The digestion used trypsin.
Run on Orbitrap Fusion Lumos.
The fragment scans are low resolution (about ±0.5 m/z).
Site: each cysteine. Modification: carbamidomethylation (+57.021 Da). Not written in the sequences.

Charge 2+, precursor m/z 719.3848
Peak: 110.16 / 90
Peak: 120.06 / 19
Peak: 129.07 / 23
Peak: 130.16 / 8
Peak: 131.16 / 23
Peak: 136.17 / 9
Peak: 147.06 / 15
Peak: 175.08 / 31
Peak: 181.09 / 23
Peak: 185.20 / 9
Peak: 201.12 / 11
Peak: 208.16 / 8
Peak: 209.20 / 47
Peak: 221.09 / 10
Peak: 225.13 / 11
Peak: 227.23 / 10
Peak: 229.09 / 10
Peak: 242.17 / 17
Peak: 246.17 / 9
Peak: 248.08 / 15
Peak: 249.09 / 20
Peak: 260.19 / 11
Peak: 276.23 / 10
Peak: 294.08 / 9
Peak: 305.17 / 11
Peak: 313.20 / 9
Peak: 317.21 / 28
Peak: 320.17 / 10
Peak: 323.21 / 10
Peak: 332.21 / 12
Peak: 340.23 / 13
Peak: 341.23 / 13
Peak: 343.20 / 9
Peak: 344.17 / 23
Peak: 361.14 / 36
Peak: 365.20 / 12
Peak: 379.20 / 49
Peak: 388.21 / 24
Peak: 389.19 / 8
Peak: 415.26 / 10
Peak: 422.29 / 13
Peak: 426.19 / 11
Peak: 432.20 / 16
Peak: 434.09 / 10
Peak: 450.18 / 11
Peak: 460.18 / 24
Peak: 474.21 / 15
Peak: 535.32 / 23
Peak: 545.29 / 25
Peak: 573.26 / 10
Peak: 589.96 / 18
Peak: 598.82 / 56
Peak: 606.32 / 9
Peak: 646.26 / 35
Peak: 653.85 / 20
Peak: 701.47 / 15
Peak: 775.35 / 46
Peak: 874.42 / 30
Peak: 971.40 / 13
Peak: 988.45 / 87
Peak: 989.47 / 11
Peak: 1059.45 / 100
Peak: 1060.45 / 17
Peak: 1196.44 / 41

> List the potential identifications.
IQHANVETAIWR (0.99)

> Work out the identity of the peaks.
175.08,y1
361.14,y2
474.21,y3
545.29,y4
646.26,y5
775.35,y6
874.42,y7
988.45,y8
1059.45,y9
1196.44,y10
598.82,y10^2
242.17,b2
379.20,b3
450.18,b4
343.20,y2-H2O
971.40,y8-NH3
225.13,b2-NH3
432.20,b4-H2O
422.29,a4
110.16,imm(H)
989.47,y8+i

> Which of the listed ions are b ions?
b2, b3 and b4.

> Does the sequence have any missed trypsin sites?
No missed cleavages.